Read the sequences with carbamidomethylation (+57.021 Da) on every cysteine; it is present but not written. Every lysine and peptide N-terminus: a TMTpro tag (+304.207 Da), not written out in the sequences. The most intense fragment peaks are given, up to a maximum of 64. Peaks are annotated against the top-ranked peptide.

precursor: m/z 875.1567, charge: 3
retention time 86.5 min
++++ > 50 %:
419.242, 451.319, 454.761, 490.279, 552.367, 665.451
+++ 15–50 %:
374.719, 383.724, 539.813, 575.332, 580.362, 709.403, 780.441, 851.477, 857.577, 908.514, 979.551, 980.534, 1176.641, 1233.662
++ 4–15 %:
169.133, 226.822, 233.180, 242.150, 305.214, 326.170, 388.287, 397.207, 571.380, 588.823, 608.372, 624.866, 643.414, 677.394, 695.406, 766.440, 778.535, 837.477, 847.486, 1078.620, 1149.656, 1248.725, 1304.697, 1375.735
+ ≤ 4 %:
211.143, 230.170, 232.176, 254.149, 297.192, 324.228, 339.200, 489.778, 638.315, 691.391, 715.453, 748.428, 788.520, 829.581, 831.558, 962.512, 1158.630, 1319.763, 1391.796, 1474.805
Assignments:
int. AAV 242.150
int. GPV 254.149
intact tag 305.214
int. PVE 326.170
int. PVEA 397.207
y(1) 451.319
y(2) 580.362
y(8)²⁺ 588.823
b(3) 608.372
b(4)-H2O 677.394
y(3)-H2O 691.391
b(4) 695.406
y(3) 709.403
b(5)-H2O 748.428
b(5) 766.440
y(4) 780.441
b(6) 837.477
y(5) 851.477
b(7) 908.514
y(6)-H2O 962.512
b(8) 979.551
b(9) 1078.620
b(10) 1149.656
y(8)-H2O 1158.630
y(8) 1176.641
y(9) 1233.662
b(11) 1248.725
y(10) 1304.697
b(12) 1319.763
y(11) 1375.735
y(12) 1474.805
Rank 1: FGVSAAAAVAVAAGPVEAAEEK
How sure: 99%
Mass error: -1.2 ppm
Matched intensity: 37%
Residues the ladder does not order: F1-V3, P15-E17

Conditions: Digestion was done with trypsin. Data acquired on Orbitrap Fusion Lumos.